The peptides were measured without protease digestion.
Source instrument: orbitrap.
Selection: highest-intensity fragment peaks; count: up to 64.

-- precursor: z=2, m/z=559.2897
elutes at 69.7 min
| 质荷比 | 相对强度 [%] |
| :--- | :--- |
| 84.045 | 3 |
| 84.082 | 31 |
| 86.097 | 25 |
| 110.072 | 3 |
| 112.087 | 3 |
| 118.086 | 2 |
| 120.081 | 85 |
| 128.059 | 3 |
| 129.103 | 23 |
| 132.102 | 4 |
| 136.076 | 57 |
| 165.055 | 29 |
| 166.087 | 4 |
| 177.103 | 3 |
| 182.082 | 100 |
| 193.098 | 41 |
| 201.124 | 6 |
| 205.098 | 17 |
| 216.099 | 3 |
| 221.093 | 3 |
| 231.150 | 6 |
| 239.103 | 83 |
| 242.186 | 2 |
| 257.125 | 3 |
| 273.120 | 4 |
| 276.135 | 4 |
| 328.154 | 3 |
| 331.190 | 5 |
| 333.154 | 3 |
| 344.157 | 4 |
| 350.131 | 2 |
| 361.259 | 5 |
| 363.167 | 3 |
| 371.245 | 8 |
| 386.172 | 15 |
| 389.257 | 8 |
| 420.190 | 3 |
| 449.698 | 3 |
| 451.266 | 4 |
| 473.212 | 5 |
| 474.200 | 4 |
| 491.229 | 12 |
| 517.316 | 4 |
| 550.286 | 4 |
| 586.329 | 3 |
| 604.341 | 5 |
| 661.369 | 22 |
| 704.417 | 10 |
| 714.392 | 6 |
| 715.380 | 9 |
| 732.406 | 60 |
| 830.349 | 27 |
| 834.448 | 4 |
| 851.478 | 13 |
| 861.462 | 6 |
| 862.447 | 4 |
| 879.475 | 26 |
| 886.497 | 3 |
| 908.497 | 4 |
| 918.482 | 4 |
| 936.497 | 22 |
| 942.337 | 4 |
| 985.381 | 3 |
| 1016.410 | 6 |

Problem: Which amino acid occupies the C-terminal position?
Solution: Tyrosine (Y).

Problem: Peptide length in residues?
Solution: It contains 10 residues.

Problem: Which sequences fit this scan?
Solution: KLFSQGAFGY
Est. probability: 99%

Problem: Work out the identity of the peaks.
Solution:
182.082 → y1
239.103 → y2
386.172 → y3
242.186 → b2
389.257 → b3
661.369 → b6
331.190 → b6 2+
732.406 → b7
879.475 → b8
936.497 → b9
221.093 → y2-H2O
371.245 → b3-H2O
714.392 → b7-H2O
715.380 → b7-NH3
861.462 → b8-H2O
862.447 → b8-NH3
918.482 → b9-H2O
361.259 → a3
851.478 → a8
908.497 → a9
550.286 → parent-H2O 2+
177.103 → int. FG-CO
205.098 → int. FG
216.099 → int. SQ
257.125 → int. QGA
273.120 → int. SQG
276.135 → int. GAF
333.154 → int. GAFG
344.157 → int. SQGA
363.167 → int. FSQ
420.190 → int. FSQG
84.045 → immonium Q-NH3
84.082 → immonium K-NH3
86.097 → immonium L/I
120.081 → immonium F
136.076 → immonium Y